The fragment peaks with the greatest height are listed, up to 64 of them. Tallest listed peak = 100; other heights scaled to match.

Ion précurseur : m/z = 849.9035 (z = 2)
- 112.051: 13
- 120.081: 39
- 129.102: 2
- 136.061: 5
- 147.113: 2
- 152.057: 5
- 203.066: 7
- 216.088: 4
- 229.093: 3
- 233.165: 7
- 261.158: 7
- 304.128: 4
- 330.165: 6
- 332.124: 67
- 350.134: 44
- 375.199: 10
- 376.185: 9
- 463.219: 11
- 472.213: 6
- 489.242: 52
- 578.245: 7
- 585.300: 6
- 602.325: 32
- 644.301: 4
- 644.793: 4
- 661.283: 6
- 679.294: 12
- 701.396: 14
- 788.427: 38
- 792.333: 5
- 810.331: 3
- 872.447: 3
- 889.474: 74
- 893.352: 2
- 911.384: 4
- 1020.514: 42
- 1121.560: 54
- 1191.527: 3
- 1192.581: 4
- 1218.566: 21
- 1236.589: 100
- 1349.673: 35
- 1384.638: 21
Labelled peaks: 147.113 -> y1 +K, 261.158 -> y2 +N, 375.199 -> y3 +N, 489.242 -> y4 +N, 602.325 -> y5 +I, 701.396 -> y6 +V, 788.427 -> y7 +S, 889.474 -> y8 +T, 1020.514 -> y9 +M, 1121.560 -> y10 +T, 1236.589 -> y11 +D, 1349.673 -> y12 +L, 203.066 -> b2 +DS, 350.134 -> b3 +F, 463.219 -> b4 +L, 578.245 -> b5 +D, 679.294 -> b6 +T, 810.331 -> b7 +M, 911.384 -> b8 +T, 129.102 -> y1-H2O, 472.213 -> y4-NH3, 585.300 -> y5-NH3, 872.447 -> y8-NH3, 332.124 -> b3-H2O, 661.283 -> b6-H2O, 229.093 -> int. NN, 330.165 -> int. LDT, 376.185 -> int. FLD, 120.081 -> imm(F)
Rank 1: DSFLDTMTSVINNNK 99%
Molecular formula: C71H115N19O27S | Theoretical neutral mass: 1697.7931 Da | Error: -0.4 ppm | Backbone bonds with an ion: 13 of 14 | Precursor neutral mass: 1697.792 Da

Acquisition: Organism: Exaiptasia diaphana. The sample: material: whole anemones; extract: TiO2 phosphopeptide enrichment after high pH fractionation. Enzyme used for proteolysis: trypsin. The software merged each recognised isotope cluster into one peak at charge 1.